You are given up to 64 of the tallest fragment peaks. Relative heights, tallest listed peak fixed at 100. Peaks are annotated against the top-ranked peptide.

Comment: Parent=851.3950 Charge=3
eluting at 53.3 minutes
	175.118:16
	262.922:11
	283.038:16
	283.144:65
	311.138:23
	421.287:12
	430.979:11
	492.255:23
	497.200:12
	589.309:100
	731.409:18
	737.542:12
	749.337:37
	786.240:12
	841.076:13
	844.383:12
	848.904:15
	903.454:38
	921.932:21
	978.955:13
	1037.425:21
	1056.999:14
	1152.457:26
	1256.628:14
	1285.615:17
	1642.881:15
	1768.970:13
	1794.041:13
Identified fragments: 175.118 [y1 +R] | 731.409 [y6] | 903.454 [y8 +GD] | 1285.615 [y12] | 921.932 [y18++] | 978.955 [y19++ +N] | 1056.999 [y21++ +GV] | 311.138 [b2 +FY] | 497.200 [b4 +EG] | 283.144 [a2]
Rank 1: FYEGVNGPSTQSSSHAGDQELVSR
Probability correct: 90%
Also possible: none
Mods: none | Error: +2.2 ppm | Share of listed intensity explained: 39% | Backbone bonds with an ion: 9 of 23 | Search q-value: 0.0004 | Protein: Eukaryotic translation elongation factor 1 delta a (guanine nucleotide exchange protein) (eef1da, A0A671VK25) | Protein positions: 228-251 | Organism: Sparus aurata | Stretches of unproven order: F1-Y2, G7-S12, S13-A16, G17-D18, Q19-S23
Likely also present: DGNDFDC[Carbamidomethyl]QC[Carbamidomethyl]PPGYR (2+, m/z 850.82): 492.255 [y4] | 589.309 [y5] | 749.337 [y6] | 1037.425 [y8] | 1152.457 [y9]

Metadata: The sample under study is from Sparus aurata. Conditions of this sample: material: liver; trial: net handling; time: 45 days. Cleaved with trypsin. Mass spectrometer: Q Exactive.